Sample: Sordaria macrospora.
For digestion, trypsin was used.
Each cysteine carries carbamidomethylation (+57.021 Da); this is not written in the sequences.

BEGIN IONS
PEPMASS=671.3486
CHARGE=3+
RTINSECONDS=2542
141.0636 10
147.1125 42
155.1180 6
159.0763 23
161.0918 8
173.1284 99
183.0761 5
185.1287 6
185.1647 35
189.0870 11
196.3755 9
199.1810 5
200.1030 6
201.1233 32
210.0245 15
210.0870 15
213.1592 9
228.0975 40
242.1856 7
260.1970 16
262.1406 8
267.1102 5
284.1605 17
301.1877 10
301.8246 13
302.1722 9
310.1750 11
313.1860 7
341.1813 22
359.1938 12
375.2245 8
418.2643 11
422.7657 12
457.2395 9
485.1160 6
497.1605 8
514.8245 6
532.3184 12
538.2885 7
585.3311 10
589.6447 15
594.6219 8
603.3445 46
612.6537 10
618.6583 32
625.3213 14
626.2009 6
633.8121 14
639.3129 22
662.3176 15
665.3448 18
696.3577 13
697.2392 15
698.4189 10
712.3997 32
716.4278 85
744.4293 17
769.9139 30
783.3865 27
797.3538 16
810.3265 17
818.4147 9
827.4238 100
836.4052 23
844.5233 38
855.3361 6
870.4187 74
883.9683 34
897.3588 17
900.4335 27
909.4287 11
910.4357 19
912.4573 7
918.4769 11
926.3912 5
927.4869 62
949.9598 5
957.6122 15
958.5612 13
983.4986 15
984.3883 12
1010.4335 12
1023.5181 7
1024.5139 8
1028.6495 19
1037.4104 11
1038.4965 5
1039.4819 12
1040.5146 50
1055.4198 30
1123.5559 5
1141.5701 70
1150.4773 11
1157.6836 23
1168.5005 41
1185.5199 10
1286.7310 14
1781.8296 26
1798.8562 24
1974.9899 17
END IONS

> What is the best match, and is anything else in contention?
1. GTSIDDHEEALKLANSAIK	0.99

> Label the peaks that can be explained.
827.4238 -> y15++, 716.4278 -> y7+, 927.4869 -> y17++, 603.3445 -> y6+, 147.1125 -> y1+, 1168.5005 -> b11+, 228.0975 -> b3-H2O+, 844.5233 -> y8+, 883.9683 -> y16++, 712.3997 -> y13++, 201.1233 -> y4-NH3++, 618.6583 -> y17+++, 1055.4198 -> b10+, 769.9139 -> y14++, 159.0763 -> b2+, 1157.6836 -> y11+, 341.1813 -> b4-H2O+, 1028.6495 -> y10+, 665.3448 -> precursor-H2O+++, 260.1970 -> y2+, 589.6447 -> y16+++, 957.6122 -> y9+, 1286.7310 -> y12+, 359.1938 -> b4+, 984.3883 -> b9+, 422.7657 -> y8++, 189.0870 -> internal TS, 1037.4104 -> b10-H2O+, 918.4769 -> y17-H2O++, 418.2643 -> y4+, 141.0636 -> b2-H2O+, 698.4189 -> y7-H2O+, 585.3311 -> y6-H2O+, 818.4147 -> y15-H2O++, 302.1722 -> y6++, 497.1605 -> internal DDHE, 161.0918 -> internal TS-CO, 242.1856 -> y2-H2O+, 855.3361 -> b8+, 185.1287 -> internal AL, 514.8245 -> y10++, 267.1102 -> internal HE